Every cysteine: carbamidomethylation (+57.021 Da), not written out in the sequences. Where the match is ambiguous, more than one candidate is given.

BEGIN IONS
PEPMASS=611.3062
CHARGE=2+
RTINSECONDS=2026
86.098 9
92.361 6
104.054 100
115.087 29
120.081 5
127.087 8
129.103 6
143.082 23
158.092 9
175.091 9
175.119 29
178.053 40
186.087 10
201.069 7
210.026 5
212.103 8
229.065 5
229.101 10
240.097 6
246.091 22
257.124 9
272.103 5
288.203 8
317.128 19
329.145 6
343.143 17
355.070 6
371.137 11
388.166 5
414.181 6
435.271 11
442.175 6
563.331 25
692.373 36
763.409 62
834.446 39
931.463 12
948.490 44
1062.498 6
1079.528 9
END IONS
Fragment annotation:
175.12  y1
288.20  y2
435.27  y3
563.33  y4
692.37  y5
763.41  y6
834.45  y7
948.49  y8
1079.53  y9
143.08  b2
388.17  b4
158.09  y1-17
931.46  y8-17
1062.50  y9-17
371.14  b4-17
442.18  b5-17
115.09  a2
186.09  internal NA
246.09  internal MN
257.12  internal NAA
317.13  internal AMN
329.15  internal AEQ
86.10  imm(L/I)
104.05  imm(M)
120.08  imm(F)
Potential peptides:
* AAMNAAEQFIR, probability 99%
Monoisotopic mass: 1220.5972 Da
Intensity explained: 79%
Measured neutral mass: 1220.598 Da

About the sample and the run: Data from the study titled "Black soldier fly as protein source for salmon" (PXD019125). The biological material was derived from Salmo salar. Conditions of this sample: material: skin mucus; time: 7 weeks of feeding. Protein digestion was performed with trypsin. Measured on Q Exactive (HCD).